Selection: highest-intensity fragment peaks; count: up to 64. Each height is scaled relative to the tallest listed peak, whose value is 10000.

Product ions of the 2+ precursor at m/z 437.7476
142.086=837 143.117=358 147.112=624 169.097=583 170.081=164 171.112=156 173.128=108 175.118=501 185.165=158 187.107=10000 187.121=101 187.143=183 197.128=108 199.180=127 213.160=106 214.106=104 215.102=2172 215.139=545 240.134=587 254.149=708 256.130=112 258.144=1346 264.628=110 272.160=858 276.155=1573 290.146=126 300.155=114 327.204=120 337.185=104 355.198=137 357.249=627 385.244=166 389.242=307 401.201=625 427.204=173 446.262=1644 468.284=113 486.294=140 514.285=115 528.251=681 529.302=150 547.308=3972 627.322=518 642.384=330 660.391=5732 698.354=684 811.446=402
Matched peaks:
147.112,y1 +K
276.155,y2 +E
389.242,y3 +I
446.262,y4 +G
547.308,y5 +T
660.391,y6 +I
215.102,b2 +DV
258.144,y2-H2O
529.302,y5-H2O
642.384,y6-H2O
187.107,a2
143.117,int GI-CO
171.112,int GI
185.165,int VI-CO
187.143,int IT-CO
197.128,int IT-H2O
213.160,int VI
215.139,int IT
254.149,int ITG-H2O
272.160,int ITG
300.155,int GIE
385.244,int ITGI
401.201,int TGIE
Candidate: DVITGIEK (85%); DVITGLEK (10%)
Error: -0.1 ppm; Share of listed intensity explained: 81%; Cleavages seen: 6 of 7; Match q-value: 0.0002; Protein: Chaperone protein DnaJ (dnaJ, Q6MNG0); Location: 135-142; Taxon: Bdellovibrio bacteriovorus
Probably mixed in: FPGTVIAVTHDR/3 at m/z 438.24, with y1 175.118, y2 290.146, y3 427.204, y4 528.251, y5 627.322, y6 698.354

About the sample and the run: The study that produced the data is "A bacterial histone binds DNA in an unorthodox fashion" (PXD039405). Recorded for this sample: organism: Bdellovibrio bacteriovorus; material: cells; extract: whole cell extract; method: Q Exactive, HCD, 120 min gradient. The enzyme used for digestion was trypsin. Fragmented by HCD.